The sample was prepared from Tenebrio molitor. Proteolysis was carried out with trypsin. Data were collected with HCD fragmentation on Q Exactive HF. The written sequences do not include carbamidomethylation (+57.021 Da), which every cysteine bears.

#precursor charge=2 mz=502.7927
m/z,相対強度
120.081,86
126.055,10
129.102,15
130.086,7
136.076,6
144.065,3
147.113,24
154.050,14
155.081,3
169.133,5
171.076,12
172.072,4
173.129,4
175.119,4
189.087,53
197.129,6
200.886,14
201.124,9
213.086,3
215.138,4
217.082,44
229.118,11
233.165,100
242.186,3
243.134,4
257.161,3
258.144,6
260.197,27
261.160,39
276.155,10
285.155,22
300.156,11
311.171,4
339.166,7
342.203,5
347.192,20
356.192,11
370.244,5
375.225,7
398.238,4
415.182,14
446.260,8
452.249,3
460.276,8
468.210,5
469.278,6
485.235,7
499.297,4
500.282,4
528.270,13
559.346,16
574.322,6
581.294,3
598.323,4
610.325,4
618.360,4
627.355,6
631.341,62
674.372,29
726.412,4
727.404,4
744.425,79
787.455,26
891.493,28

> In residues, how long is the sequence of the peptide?
9 residues long.

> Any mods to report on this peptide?
No, nothing to report.

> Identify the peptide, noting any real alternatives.
IFIGNLAEK
Conf.: 99%
Other candidates: nothing close

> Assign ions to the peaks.
233.165 a2, 120.081 imm(F), 744.425 y7, 631.341 y6, 261.160 b2, 891.493 y8, 147.113 y1, 285.155 IGN internal, 347.192 y3, 129.102 y1-H2O, 356.192 GNLA internal, 276.155 y2, 460.276 y4, 130.086 y1-NH3, 258.144 y2-H2O, 574.322 y5, 398.238 IGNL internal, 727.404 y7-NH3, 726.412 y7-H2O, 172.072 GN internal